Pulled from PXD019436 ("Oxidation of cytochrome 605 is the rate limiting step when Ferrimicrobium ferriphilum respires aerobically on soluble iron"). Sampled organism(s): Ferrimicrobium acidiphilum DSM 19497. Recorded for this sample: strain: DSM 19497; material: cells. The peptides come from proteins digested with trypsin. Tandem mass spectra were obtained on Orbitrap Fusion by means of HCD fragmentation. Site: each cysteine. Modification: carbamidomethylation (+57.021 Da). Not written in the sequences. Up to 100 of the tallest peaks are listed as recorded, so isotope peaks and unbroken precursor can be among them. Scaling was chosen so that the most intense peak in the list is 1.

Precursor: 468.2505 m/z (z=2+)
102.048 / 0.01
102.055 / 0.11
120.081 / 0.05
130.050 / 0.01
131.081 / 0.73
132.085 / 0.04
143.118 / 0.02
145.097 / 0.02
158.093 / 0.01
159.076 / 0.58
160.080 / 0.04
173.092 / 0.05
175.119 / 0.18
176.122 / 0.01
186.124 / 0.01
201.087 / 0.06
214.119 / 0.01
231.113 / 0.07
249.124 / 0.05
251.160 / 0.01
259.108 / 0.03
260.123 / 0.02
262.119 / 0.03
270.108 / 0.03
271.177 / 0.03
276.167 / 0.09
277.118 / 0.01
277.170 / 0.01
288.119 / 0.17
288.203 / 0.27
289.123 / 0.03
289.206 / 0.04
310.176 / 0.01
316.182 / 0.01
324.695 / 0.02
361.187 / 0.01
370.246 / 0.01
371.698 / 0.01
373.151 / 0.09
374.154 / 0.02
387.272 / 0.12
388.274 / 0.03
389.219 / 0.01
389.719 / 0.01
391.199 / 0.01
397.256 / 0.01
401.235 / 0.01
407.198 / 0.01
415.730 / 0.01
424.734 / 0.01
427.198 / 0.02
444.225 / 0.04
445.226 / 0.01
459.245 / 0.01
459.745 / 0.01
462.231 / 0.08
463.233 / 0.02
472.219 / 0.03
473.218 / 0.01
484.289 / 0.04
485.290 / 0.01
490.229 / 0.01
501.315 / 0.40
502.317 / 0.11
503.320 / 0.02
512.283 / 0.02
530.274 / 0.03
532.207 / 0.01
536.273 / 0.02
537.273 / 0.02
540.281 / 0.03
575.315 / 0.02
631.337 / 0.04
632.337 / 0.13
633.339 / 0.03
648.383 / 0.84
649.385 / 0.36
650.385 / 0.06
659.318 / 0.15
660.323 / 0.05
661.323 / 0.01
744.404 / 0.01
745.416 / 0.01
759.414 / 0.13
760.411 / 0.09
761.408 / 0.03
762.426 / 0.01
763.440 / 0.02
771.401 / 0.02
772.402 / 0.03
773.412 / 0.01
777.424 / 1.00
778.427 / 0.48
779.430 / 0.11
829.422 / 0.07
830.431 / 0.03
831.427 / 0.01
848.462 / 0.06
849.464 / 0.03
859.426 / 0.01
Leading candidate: SAEFNVLR, probability 0.99
Mods: none | Molecular formula: C41H66N12O13 | Calculated mass: 934.4872 Da | Mass error: -0.8 ppm | Bond coverage: 7 of 7 | Precursor neutral mass: 934.486 Da | Order not fixed by the main ion series: none
Ion assignments: Imm-E = 102.055, Imm-F = 120.081, a2 = 131.081, a2+i = 132.085, y1-NH3 = 158.093, b2 = 159.076, b2+i = 160.080, int AE-CO = 173.092, y1 = 175.119, y1+i = 176.122, int NV-CO = 186.124, int AE = 201.087, int NV = 214.119, int EF-CO = 249.124, y4^2 = 251.160, int EF-H2O = 259.108, a3 = 260.123, int FN = 262.119, b3-H2O = 270.108, y2-NH3 = 271.177, int EF = 277.118, b3 = 288.119, y2 = 288.203, b3+i = 289.123, y2+i = 289.206, y5-NH3^2 = 316.182, y5^2 = 324.695, int FNV = 361.187, y3-NH3 = 370.246, y3 = 387.272, y3+i = 388.274, y6^2 = 389.219, y7-H2O^2 = 415.730, y7^2 = 424.734, parent-H2O^2 = 459.245, parent-H2O^2+i = 459.745, y4-NH3 = 484.289, y4-NH3+i = 485.290, int EFNV = 490.229, y4 = 501.315, y4+i = 502.317, y4+2i = 503.320, b5-NH3 = 532.207, y5 = 648.383, y5+i = 649.385, y5+2i = 650.385, y6-H2O = 759.414, y6-H2O+i = 760.411, y6-H2O+2i = 761.408, y6 = 777.424, y6+i = 778.427, y6+2i = 779.430, y7 = 848.462, y7+i = 849.464